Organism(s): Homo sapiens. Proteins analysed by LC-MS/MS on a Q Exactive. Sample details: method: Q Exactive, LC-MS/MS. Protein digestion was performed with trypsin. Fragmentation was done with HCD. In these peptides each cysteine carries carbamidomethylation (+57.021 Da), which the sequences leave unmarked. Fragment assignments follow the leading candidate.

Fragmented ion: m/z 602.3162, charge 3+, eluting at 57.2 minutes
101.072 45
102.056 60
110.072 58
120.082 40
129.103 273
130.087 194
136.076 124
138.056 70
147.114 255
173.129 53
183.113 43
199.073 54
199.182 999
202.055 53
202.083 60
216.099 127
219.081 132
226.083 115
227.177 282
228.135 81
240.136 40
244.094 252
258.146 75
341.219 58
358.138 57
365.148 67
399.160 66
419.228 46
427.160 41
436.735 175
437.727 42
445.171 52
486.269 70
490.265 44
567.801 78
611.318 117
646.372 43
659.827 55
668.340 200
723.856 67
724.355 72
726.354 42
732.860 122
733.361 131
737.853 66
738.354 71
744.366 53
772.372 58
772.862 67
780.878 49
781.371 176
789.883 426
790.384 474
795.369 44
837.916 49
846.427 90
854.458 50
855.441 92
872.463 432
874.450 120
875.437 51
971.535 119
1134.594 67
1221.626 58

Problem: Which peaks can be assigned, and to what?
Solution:
101.072,imm. Q
102.056,imm. E
129.103,y1-H2O
130.087,y1-NH3
136.076,imm. Y
147.114,y1
199.182,a2
202.083,int. NS
216.099,int. SQ
226.083,int. NE-H2O
227.177,b2
228.135,int. LN
244.094,int. NE
258.146,y2-NH3
341.219,b3
358.138,int. NEN
365.148,int. NSY
419.228,y4
436.735,y8²⁺
445.171,int. NENS
486.269,y9²⁺
490.265,y5
567.801,y10²⁺
611.318,y11²⁺
659.827,y12-NH3²⁺
668.340,y12²⁺
723.856,y13-H2O²⁺
724.355,y13-NH3²⁺
732.860,y13²⁺
733.361,y13²⁺ isotope
780.878,y14-H2O²⁺
781.371,y14-NH3²⁺
789.883,y14²⁺
790.384,y14²⁺ isotope
837.916,y15-NH3²⁺
846.427,y15²⁺
854.458,y8-H2O
855.441,y8-NH3
872.463,y8
971.535,y9
1134.594,y10
1221.626,y11

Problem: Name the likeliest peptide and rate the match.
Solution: LLNENSYVPREAGSQK, probability 99%

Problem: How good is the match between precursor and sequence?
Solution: The calculated m/z comes out at 602.3111, for an error of +8.4 ppm.